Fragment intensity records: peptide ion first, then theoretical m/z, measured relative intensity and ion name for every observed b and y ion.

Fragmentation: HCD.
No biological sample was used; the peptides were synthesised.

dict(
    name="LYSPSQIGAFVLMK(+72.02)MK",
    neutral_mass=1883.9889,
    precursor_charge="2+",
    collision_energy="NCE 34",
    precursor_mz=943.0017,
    mz=np.array([147.11, 277.15, 278.15, 364.19, 478.27, 609.31, 676.33, 722.39, 761.41, 789.41, 804.93, 821.46, 846.44, 968.53, 1039.57, 1096.59, 1209.67, 1337.73, 1407.73, 1424.76, 1521.82, 1608.85]),
    intensity=np.array([9, 29, 17, 11, 40, 35, 4, 32, 6, 2, 2, 20, 1, 25, 15, 100, 34, 7, 3, 11, 12, 5]),
    ann=["y1+", "b2+", "y2+", "b3+", "y3+", "y4+", "b6+", "y5+", "y13++", "b7+", "y14++", "y6+", "b8+", "y7+", "y8+", "y9+", "y10+", "y11+", "b13+", "y12+", "y13+", "y14+"]
)

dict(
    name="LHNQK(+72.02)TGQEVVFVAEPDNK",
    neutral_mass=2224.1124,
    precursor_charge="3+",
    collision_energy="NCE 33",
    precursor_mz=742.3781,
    mz=np.array([147.11, 251.15, 261.16, 347.19, 365.19, 376.18, 397.71, 426.22, 473.24, 490.25, 493.25, 554.77, 602.28, 604.31, 653.84, 673.32, 693.37, 727.38, 772.38, 794.42, 851.44, 919.45, 979.50, 1018.52, 1108.54, 1117.59, 1207.61, 1246.63, 1306.68, 1453.74]),
    intensity=np.array([3, 10, 25, 3, 4, 5, 5, 2, 100, 13, 8, 45, 13, 12, 3, 51, 22, 2, 34, 19, 9, 46, 14, 26, 41, 5, 24, 2, 13, 2]),
    ann=["y1+", "b2+", "y2+", "b5++", "b3+", "y3+", "b6++", "b7++", "y4+", "b8++", "b4+", "b9++", "y5+", "b10++", "b11++", "y6+", "b5+", "b12++", "y7+", "b6+", "b7+", "y8+", "b8+", "y9+", "b9+", "y10+", "b10+", "y11+", "b11+", "b12+"]
)

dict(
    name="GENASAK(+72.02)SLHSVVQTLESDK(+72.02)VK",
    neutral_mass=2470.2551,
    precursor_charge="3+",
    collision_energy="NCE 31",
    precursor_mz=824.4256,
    mz=np.array([147.11, 187.07, 246.18, 301.11, 372.15, 446.30, 530.22, 534.26, 627.31, 648.36, 659.37, 730.34, 771.41, 777.40, 827.95, 871.47, 890.48, 930.45, 955.98, 971.53, 991.53, 1007.05, 1050.56, 1067.51, 1086.08, 1113.55, 1119.59, 1143.10, 1154.54, 1163.08, 1218.66, 1253.61, 1317.73, 1352.68, 1404.76, 1541.82, 1581.79, 1694.87, 1741.93]),
    intensity=np.array([69, 100, 23, 82, 48, 41, 10, 8, 4, 64, 6, 8, 7, 72, 5, 14, 38, 3, 2, 39, 42, 8, 44, 4, 4, 1, 22, 8, 10, 14, 19, 26, 8, 14, 41, 5, 1, 1, 1]),
    ann=["y1+", "b2+", "y2+", "b3+", "b4+", "y3+", "b6+", "b10++", "b12++", "y5+", "y11++", "b7+", "y13++", "y6+", "y14++", "y15++", "y7+", "b9+", "b18++", "y16++", "y8+", "y17++", "y18++", "b10+", "y19++", "b20++", "y9+", "y20++", "b11+", "b21++", "y10+", "b12+", "y11+", "b13+", "y12+", "y13+", "b15+", "b16+", "y15+"]
)

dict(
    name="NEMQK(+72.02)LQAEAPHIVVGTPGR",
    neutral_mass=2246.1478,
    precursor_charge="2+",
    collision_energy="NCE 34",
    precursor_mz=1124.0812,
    mz=np.array([175.12, 244.09, 329.19, 375.13, 430.24, 487.26, 503.19, 586.33, 685.40, 703.31, 798.48, 935.54, 1015.49, 1032.59, 1103.63, 1232.67, 1303.71, 1431.77, 1544.85, 1562.76, 1744.97, 1760.90]),
    intensity=np.array([13, 37, 34, 25, 6, 37, 18, 39, 30, 31, 16, 6, 7, 100, 51, 46, 57, 70, 48, 8, 14, 7]),
    ann=["y1+", "b2+", "y3+", "b3+", "y4+", "y5+", "b4+", "y6+", "y7+", "b5+", "y8+", "y9+", "b8+", "y10+", "y11+", "y12+", "y13+", "y14+", "y15+", "b13+", "y16+", "b15+"]
)

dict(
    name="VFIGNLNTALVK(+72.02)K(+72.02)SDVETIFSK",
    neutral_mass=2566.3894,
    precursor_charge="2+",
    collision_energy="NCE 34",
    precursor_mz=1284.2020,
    mz=np.array([147.11, 247.14, 381.21, 595.34, 724.39, 938.48, 1025.52, 1225.63]),
    intensity=np.array([31, 53, 66, 38, 47, 49, 54, 100]),
    ann=["y1+", "b2+", "y3+", "y5+", "y6+", "y8+", "y9+", "y10+"]
)

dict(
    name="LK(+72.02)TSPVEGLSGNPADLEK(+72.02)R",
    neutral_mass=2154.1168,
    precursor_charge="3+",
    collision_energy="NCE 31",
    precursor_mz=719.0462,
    mz=np.array([175.12, 300.17, 314.21, 375.24, 414.23, 415.26, 442.74, 450.74, 499.28, 502.29, 504.28, 507.76, 536.28, 542.80, 599.34, 617.36, 628.33, 698.41, 732.39, 803.43, 827.45, 884.47, 900.48, 1014.52, 1021.52, 1071.54, 1084.59, 1158.57, 1457.72, 1556.79]),
    intensity=np.array([43, 10, 40, 19, 7, 11, 23, 23, 12, 10, 5, 3, 14, 3, 1, 18, 1, 22, 26, 34, 8, 40, 100, 15, 1, 15, 2, 21, 1, 2]),
    ann=["y1+", "b5++", "b2+", "y2+", "b7++", "b3+", "b8++", "y7++", "b9++", "b4+", "y3+", "y8++", "y9++", "b10++", "b5+", "y4+", "b12++", "b6+", "y5+", "y6+", "b7+", "b8+", "y7+", "y8+", "y18++", "y9+", "b10+", "y10+", "y13+", "y14+"]
)

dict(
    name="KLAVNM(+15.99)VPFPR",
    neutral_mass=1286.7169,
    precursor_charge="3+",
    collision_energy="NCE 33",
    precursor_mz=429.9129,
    mz=np.array([175.12, 210.12, 242.19, 258.65, 263.67, 272.17, 313.22, 337.19, 412.29, 419.24, 516.29, 526.33, 615.36, 673.37]),
    intensity=np.array([11, 1, 1, 4, 2, 14, 2, 7, 8, 6, 100, 22, 4, 9]),
    ann=["y1+", "y3++", "b2+", "y4++", "b5++", "y2+", "b3+", "b6++", "b4+", "y3+", "y4+", "b5+", "y5+", "b6+"]
)

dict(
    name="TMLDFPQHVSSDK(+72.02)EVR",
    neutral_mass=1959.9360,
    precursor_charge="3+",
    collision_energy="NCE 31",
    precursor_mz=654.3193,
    mz=np.array([175.12, 233.10, 274.19, 302.18, 346.18, 359.69, 403.23, 446.72, 461.21, 496.26, 564.79, 603.35, 622.29, 677.34, 679.81, 718.37, 750.88, 805.41, 808.39, 864.93, 892.44, 991.51, 1128.56, 1243.58, 1256.62, 1353.68]),
    intensity=np.array([58, 100, 88, 3, 10, 7, 12, 2, 20, 7, 42, 15, 4, 86, 3, 32, 38, 31, 27, 67, 48, 43, 29, 1, 9, 3]),
    ann=["y1+", "b2+", "y2+", "y4++", "b3+", "y5++", "y3+", "y7++", "b4+", "y8++", "y9++", "y4+", "b11++", "y11++", "b12++", "y5+", "y12++", "y6+", "y13++", "y14++", "y7+", "y8+", "y9+", "b11+", "y10+", "y11+"]
)

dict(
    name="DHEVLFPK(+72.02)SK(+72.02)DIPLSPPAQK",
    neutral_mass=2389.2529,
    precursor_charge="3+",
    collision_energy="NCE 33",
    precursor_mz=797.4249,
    mz=np.array([147.11, 253.09, 275.17, 314.18, 382.14, 419.25, 443.26, 481.20, 540.31, 594.29, 627.35, 740.43, 741.36, 776.93, 777.40, 825.46, 837.48, 838.41, 1038.53, 1125.56, 1553.78]),
    intensity=np.array([14, 16, 6, 3, 29, 11, 16, 43, 100, 49, 39, 9, 55, 21, 8, 5, 83, 5, 8, 9, 4]),
    ann=["y1+", "b2+", "y2+", "y6++", "b3+", "y8++", "y4+", "b4+", "y5+", "b5+", "y6+", "y7+", "b6+", "y13++", "b12++", "y14++", "y8+", "b7+", "b8+", "b9+", "b12+"]
)

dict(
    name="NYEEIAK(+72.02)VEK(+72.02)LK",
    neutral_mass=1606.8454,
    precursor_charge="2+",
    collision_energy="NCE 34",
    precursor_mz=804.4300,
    mz=np.array([147.11, 260.20, 278.11, 407.16, 460.31, 536.20, 589.36, 688.42, 888.54, 959.58, 1072.66, 1201.70, 1330.75]),
    intensity=np.array([61, 29, 71, 64, 34, 28, 42, 49, 49, 100, 34, 36, 33]),
    ann=["y1+", "y2+", "b2+", "b3+", "y3+", "b4+", "y4+", "y5+", "y6+", "y7+", "y8+", "y9+", "y10+"]
)

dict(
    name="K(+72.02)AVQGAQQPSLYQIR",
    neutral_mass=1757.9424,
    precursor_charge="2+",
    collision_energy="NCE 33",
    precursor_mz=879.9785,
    mz=np.array([175.12, 272.16, 288.20, 371.23, 416.26, 438.75, 499.29, 556.31, 579.32, 627.35, 692.41, 744.40, 755.40, 779.44, 876.49, 883.46, 1004.55, 1132.61, 1203.65, 1260.67, 1388.73, 1471.75, 1487.80, 1558.83]),
    intensity=np.array([17, 48, 5, 53, 9, 1, 8, 4, 14, 5, 4, 1, 4, 4, 100, 3, 30, 30, 17, 66, 35, 1, 15, 4]),
    ann=["y1+", "b2+", "y2+", "b3+", "y3+", "y7++", "b4+", "b5+", "y4+", "b6+", "y5+", "y13++", "b7+", "y6+", "y7+", "b8+", "y8+", "y9+", "y10+", "y11+", "y12+", "b13+", "y13+", "y14+"]
)